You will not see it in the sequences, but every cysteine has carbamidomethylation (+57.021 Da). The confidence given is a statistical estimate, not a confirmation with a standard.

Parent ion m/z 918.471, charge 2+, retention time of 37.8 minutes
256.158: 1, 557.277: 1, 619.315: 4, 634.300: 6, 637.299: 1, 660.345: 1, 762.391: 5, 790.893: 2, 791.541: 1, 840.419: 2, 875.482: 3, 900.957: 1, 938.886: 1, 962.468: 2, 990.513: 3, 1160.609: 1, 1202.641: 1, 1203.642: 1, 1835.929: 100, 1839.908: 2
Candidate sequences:
1. GVVFDTGGLDIKPSAGM(+15.99)R (likely, 80%)
2. GVVFDTGGLDIKPSSGMR (unlikely, 10%)
The fragments do not clearly separate these candidates.
Explained peaks for the first candidate: 619.315 -> b6 | 634.300 -> y6 | 762.391 -> y7 | 790.893 -> y15++ | 840.419 -> y16++ | 875.482 -> y8 | 990.513 -> y9 | 1160.609 -> y11 | 1202.641 -> b12 | 1203.642 -> b12 13C | 1835.929 -> precursor

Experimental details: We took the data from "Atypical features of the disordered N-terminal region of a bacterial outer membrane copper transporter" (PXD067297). Species: Caulobacter vibrioides NA1000. Conditions of this sample: strain: NA1000; medium: PYE. Peptides were generated by digestion with trypsin. Note that the instrument was timsTOF Pro.